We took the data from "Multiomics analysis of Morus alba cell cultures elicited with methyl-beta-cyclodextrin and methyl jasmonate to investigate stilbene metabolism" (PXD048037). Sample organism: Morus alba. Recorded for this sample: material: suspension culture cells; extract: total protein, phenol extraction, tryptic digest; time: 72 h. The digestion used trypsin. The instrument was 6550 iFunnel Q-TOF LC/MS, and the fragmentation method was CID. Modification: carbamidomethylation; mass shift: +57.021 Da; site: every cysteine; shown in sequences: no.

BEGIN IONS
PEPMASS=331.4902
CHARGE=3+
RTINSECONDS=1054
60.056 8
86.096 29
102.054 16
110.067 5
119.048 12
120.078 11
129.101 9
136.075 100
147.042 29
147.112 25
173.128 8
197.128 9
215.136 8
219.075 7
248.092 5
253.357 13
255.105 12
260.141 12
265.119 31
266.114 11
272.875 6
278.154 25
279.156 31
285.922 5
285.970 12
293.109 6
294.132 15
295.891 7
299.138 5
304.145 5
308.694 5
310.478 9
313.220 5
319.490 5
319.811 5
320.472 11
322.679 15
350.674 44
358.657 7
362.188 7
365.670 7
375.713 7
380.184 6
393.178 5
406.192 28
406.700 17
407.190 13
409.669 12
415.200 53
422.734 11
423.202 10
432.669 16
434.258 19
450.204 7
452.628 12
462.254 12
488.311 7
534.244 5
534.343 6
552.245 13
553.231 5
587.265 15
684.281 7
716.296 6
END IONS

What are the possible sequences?
YEIHGDMK (very strong, 99%)

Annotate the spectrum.
immonium L/I (86.096), immonium E (102.054), y1-H2O (129.101), immonium Y (136.075), y1 (147.112), y2-H2O (260.141), a2 (265.119), y2 (278.154), b2 (293.109), y5^2 (294.132), y6^2 (350.674), y3 (393.178), b3 (406.192), y7^2 (415.200), y4 (450.204), y5 (587.265)

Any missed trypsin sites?
There are none.

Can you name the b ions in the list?
b2 and b3.

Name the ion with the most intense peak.
You are looking at immonium Y at m/z 136.075, which corresponds to the immonium ion of tyrosine.

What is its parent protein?
Isocitrate dehydrogenase [NAD] regulatory subunit 1 (L484_006591, W9S8T8, Morus notabilis), residues 71 to 78.